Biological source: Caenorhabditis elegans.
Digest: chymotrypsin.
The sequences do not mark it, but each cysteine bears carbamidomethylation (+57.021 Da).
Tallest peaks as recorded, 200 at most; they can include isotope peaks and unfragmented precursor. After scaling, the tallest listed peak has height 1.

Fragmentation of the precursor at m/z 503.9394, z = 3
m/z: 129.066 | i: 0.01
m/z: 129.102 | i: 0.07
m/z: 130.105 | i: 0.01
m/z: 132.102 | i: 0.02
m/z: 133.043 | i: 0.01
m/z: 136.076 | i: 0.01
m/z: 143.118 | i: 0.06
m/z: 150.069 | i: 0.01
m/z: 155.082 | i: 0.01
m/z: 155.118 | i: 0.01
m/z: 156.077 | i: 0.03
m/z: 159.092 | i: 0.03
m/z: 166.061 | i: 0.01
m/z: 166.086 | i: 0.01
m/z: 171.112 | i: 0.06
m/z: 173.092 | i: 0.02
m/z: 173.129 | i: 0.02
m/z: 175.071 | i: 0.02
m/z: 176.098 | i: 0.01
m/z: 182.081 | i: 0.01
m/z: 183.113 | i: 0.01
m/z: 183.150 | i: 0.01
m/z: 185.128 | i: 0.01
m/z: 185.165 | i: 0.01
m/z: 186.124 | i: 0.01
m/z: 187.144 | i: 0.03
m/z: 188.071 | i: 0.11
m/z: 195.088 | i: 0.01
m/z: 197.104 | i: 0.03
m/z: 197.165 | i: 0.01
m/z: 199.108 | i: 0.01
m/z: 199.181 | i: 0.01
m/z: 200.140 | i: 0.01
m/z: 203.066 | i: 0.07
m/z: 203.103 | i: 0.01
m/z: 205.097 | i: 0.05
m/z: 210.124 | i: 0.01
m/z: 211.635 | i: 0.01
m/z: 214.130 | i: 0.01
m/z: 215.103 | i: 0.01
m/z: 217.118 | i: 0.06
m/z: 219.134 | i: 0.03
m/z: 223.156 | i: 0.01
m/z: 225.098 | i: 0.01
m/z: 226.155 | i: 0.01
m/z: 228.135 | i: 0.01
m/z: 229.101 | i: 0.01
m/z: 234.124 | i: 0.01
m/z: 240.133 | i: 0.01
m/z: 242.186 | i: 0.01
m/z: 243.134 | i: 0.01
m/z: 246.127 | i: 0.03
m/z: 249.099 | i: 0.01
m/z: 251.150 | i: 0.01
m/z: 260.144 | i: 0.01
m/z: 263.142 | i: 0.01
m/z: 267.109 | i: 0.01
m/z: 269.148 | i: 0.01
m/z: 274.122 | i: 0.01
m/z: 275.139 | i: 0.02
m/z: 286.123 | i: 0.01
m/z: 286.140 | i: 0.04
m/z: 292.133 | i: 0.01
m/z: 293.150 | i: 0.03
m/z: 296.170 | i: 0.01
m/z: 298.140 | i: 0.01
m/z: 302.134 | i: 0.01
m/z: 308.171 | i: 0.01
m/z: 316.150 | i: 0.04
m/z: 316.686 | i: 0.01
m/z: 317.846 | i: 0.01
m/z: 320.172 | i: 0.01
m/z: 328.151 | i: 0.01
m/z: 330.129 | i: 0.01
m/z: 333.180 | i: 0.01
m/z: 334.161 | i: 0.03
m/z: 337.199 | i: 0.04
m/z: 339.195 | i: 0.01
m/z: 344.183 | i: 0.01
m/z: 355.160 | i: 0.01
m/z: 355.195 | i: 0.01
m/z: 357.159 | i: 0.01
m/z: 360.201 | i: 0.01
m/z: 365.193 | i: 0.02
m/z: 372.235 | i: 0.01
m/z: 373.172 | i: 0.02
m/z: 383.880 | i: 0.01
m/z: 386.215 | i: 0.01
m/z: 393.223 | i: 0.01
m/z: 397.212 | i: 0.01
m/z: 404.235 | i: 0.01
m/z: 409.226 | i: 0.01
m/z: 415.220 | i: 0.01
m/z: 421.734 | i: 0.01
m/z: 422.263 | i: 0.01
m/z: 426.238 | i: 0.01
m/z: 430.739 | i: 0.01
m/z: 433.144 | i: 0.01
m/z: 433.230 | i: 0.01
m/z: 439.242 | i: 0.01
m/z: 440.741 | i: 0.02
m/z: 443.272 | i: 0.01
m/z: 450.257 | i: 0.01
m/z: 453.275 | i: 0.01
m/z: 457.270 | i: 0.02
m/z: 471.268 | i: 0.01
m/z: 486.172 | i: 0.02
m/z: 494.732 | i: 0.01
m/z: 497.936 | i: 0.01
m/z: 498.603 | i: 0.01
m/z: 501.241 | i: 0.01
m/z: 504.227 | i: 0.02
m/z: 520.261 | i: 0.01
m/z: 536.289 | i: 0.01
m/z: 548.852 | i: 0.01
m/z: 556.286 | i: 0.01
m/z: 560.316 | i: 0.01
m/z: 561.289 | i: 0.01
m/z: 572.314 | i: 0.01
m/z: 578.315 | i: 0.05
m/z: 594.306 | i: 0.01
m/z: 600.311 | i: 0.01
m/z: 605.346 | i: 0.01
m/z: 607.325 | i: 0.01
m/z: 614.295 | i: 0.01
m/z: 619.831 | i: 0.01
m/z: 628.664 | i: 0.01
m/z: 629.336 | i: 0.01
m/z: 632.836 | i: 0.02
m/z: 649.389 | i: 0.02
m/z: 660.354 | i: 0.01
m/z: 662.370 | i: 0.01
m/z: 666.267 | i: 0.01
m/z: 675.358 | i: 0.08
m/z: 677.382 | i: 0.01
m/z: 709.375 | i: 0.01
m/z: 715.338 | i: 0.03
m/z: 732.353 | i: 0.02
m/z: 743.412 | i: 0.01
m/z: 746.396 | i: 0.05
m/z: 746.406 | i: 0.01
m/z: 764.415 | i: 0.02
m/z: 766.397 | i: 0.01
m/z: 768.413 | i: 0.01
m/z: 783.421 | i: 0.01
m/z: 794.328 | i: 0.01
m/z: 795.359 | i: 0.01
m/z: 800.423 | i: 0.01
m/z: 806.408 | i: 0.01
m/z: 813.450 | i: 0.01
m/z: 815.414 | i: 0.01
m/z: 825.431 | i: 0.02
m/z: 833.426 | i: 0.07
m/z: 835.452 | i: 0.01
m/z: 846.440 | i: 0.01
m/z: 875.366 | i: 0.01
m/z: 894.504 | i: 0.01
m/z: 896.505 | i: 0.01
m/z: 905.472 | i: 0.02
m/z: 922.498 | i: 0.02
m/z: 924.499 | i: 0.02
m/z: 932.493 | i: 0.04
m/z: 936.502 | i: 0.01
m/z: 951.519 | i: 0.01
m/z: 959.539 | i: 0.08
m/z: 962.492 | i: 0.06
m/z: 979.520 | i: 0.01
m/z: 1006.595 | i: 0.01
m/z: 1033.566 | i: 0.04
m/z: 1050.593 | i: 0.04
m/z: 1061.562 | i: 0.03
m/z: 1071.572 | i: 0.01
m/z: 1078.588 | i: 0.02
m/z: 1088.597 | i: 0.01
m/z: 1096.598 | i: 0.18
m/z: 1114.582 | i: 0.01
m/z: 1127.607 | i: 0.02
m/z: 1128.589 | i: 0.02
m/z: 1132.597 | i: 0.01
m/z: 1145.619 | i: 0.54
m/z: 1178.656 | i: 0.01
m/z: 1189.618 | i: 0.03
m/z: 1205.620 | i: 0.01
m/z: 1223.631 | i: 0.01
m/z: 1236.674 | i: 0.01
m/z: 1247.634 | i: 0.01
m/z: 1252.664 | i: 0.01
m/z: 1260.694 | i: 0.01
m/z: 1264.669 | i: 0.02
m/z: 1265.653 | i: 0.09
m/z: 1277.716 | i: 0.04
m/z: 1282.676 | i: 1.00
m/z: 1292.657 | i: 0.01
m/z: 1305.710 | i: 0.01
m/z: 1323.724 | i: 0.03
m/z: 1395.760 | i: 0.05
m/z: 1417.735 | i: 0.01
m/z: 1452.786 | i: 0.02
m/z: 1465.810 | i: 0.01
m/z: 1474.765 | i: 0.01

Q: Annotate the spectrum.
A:
205.097,y1
675.358,y6
746.396,y7
833.426,y8
932.493,y9
1088.597,y10
1145.619,y11
1282.676,y12
1395.760,y13
1452.786,y14
228.135,b3
365.193,b4
578.315,b6
677.382,b7
339.195,b7²⁺
764.415,b8
835.452,b9
936.502,b10
1305.710,b14
815.414,y8-H2O
1071.572,y10-NH3
536.289,y10-NH3²⁺
1127.607,y11-H2O
1128.589,y11-NH3
1264.669,y12-H2O
1265.653,y12-NH3
632.836,y12-H2O²⁺
210.124,b3-H2O
561.289,b6-NH3
660.354,b7-NH3
746.406,b8-H2O
409.226,b9-H2O²⁺
1132.597,b12-NH3
1189.618,b13-NH3
200.140,a3
337.199,a4
649.389,a7
1277.716,a14
497.936,precursor-H2O³⁺
143.118,int GI-CO
155.082,int AT-H2O
171.112,int GI
173.092,int AT
195.088,int HG
214.130,int GR
223.156,int IH-CO
251.150,int IH
308.171,int GIH
386.215,int ATGR
450.257,int HGRV
159.092,imm(W)

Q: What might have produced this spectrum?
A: GGIHGRVSATGRGVW (confident, 99%)

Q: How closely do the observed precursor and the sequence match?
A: The computed m/z is 503.9393; the error is therefore +0.2 ppm.

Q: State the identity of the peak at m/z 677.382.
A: You are looking at b7 at m/z 677.382, which corresponds to the first 7 residues (GGIHGRV), charge 1+.